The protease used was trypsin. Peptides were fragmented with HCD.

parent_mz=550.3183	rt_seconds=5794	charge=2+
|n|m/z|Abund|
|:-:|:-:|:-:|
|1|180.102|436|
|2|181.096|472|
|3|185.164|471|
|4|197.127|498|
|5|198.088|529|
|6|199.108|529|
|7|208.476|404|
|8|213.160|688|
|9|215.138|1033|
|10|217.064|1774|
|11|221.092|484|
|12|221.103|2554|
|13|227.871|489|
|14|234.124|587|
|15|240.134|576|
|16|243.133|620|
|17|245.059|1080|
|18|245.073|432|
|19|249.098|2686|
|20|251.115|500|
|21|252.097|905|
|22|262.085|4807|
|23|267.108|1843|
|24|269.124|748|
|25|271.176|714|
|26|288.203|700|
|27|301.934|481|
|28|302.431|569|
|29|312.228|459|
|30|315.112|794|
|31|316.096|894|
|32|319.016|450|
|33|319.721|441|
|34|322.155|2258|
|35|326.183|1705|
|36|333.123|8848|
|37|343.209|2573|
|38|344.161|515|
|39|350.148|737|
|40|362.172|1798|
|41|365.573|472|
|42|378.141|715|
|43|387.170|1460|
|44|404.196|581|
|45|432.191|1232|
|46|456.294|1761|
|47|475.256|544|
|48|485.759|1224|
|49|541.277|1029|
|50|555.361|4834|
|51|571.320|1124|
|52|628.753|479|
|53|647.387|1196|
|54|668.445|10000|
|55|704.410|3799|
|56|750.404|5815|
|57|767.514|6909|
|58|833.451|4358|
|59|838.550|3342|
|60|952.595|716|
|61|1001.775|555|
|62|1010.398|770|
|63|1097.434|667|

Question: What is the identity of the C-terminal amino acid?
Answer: R, arginine.

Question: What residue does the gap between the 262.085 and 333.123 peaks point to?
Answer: Gap 71.038: alanine (A), residue mass 71.037.

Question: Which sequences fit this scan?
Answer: M(ox)NAVIVIPAR
Match confidence: near certain, 99%
Runners-up: -

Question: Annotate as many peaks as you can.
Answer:
185.164 internal VI-CO
198.088 b2-CH4SO
213.160 internal VI
245.059 b2-NH3
262.085 b2
269.124 b3-CH4SO
312.228 internal VIV
315.112 b3-H2O
316.096 b3-NH3
326.183 y3-NH3
333.123 b3
343.209 y3
404.196 a4
432.191 b4
456.294 y4
555.361 y5
668.445 y6
767.514 y7
838.550 y8
952.595 y9